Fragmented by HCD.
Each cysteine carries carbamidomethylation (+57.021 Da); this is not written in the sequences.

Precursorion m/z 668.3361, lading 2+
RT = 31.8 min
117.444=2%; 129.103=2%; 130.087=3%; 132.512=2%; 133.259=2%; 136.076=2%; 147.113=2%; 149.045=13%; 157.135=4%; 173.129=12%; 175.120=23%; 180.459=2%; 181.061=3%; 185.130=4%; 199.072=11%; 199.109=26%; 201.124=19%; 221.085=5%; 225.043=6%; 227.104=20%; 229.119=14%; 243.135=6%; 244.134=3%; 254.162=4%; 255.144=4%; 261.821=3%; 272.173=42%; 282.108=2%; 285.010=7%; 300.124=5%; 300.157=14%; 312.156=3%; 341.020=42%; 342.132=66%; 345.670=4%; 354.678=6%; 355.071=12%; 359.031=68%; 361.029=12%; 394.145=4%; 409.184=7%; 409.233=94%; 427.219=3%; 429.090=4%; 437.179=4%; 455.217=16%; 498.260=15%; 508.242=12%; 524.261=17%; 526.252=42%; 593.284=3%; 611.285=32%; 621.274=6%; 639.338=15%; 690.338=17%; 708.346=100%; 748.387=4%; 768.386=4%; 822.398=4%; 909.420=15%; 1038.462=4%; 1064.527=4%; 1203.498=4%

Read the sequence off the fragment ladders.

Precursor neutral mass is 1334.658 Da (m/z 668.3361, charge state 2+).

The y series is read from the C-terminus and starts from water plus a proton (19.018):
y1 175.120: +156.102 = R
y2 272.173: +97.053 = P
y3 409.233: +137.060 = H
y4 524.261: +115.028 = D
y5 611.285: +87.024 = S
y6 708.346: +97.061 = P
y7 822.398: +114.052 = N
y8 909.420: +87.022 = S
y9 1038.462: +129.042 = E
Remainder from the last y ion to MH+: 297.20 = residues left unassigned

That gives <gap 297.20>ESNPSDHPR; these steps do not settle the rest.

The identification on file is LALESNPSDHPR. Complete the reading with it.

297.20 Da is LAL, whose residues add up to 297.205.
Calculated mass 1334.658 Da; observed 1334.658 Da.

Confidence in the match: very high
Peak labels: y1+ 175.120, y2+ 272.173, y3+ 409.233, y4+ 524.261, y5+ 611.285, y6+ 708.346, y6++ 354.678, y7+ 822.398, y8+ 909.420, y8++ 455.217, y9+ 1038.462, b2+ 185.130, y2-H2O+ 254.162, y2-NH3+ 255.144, y5-H2O+ 593.284, y6-H2O+ 690.338, y6-H2O++ 345.670, a2+ 157.135, internal-LE 243.135, internal-PSDH 437.179